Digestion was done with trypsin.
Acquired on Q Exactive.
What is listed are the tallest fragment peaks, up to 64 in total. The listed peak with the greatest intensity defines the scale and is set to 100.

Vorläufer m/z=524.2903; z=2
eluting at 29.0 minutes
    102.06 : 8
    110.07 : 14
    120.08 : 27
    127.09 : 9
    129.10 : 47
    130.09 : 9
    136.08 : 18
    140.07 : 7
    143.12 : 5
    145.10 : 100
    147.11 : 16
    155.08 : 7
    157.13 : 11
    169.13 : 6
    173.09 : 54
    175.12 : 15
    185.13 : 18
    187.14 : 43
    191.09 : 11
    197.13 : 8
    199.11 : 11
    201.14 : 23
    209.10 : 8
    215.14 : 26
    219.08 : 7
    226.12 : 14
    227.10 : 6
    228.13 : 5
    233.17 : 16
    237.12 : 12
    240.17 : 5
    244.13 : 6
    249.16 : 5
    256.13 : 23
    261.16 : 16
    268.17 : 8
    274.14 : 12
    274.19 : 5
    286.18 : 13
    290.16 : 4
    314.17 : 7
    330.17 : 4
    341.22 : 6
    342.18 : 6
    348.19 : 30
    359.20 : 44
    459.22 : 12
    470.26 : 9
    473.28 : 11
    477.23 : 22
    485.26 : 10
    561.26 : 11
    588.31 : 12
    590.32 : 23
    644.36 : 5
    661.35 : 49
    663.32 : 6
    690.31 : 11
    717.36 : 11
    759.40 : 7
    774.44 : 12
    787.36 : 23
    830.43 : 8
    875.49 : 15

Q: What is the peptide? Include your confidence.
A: TATLALESNK 99%

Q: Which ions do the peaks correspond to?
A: 102.06 (imm E); 129.10 (y(1)-H2O); 130.09 (y(1)-NH3); 145.10 (a(2)); 147.11 (y(1)); 155.08 (b(2)-H2O); 157.13 (internal-LA-CO); 173.09 (b(2)); 185.13 (internal-LA); 187.14 (internal-TL-CO); 197.13 (internal-TL-H2O); 215.14 (internal-TL); 244.13 (y(2)-NH3); 256.13 (b(3)-H2O); 261.16 (y(2)); 268.17 (internal-ATL-H2O); 274.14 (b(3)); 286.18 (internal-ATL); 314.17 (internal-ALE); 348.19 (y(3)); 459.22 (y(4)-H2O); 477.23 (y(4)); 590.32 (y(5)); 661.35 (y(6)); 774.44 (y(7)); 875.49 (y(8))
Likely also present: FIPESDPSR/2 at m/z 524.26, with 175.12 (y(1)); 359.20 (y(3)); 561.26 (y(5)); 690.31 (y(6)); 787.36 (y(7))